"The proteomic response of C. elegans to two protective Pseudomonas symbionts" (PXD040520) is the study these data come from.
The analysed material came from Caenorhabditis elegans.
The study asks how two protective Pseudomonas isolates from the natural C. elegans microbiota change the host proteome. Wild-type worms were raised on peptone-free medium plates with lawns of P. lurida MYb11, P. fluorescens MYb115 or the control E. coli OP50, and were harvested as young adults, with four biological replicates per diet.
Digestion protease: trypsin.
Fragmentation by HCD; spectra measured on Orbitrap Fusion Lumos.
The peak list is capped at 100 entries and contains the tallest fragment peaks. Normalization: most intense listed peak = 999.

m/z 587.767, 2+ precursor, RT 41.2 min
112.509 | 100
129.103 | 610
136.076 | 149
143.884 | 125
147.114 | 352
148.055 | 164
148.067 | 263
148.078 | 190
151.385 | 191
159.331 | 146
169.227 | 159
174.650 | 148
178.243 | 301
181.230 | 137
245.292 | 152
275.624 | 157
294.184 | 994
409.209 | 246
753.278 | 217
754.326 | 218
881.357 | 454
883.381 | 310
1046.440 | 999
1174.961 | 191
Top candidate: KYETEDDFK
Confidence: 99%
Calculated mass: 1173.5190 Da; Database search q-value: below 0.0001; Measured neutral mass: 1173.519 Da; Order not shown by the fragments: T4-D6
Peak labels: 129.103 [y1-18]; 136.076 [imm(Y)]; 147.114 [y1]; 294.184 [y2]; 409.209 [y3]; 754.326 [y6]; 881.357 [b7]; 883.381 [y7]; 1046.440 [y8]